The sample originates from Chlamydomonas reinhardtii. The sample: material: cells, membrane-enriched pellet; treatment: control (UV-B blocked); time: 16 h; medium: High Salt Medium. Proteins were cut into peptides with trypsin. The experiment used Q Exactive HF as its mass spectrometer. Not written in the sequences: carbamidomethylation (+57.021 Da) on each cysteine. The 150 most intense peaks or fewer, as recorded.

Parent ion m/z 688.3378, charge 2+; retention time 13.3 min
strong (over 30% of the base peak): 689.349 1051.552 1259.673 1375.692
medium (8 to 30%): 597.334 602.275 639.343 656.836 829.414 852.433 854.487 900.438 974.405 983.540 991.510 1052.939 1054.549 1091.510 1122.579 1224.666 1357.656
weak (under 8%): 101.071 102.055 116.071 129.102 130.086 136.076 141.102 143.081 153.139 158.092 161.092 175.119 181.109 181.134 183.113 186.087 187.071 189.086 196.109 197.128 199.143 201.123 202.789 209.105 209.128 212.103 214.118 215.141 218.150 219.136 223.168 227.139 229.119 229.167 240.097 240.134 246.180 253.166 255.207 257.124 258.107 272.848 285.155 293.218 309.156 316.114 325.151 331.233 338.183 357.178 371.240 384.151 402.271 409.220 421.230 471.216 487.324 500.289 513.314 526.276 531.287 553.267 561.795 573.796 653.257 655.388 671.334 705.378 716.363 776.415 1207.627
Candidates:
1. (fo)-KGAADEATSDALAK, probability 30%
Precursor neutral mass: 1374.661 Da
Fragment annotation:
102.055 Imm-E
129.102 a1+
130.086 y1-NH3+
196.109 b2-H2O+
201.123 y2-NH3+
214.118 b2+
218.150 y2+
285.155 b3+
331.233 y3+
338.183 b4-H2O+
402.271 y4+
471.216 b5+
705.378 y7+
776.415 y8+
974.405 b10+
1091.510 y11+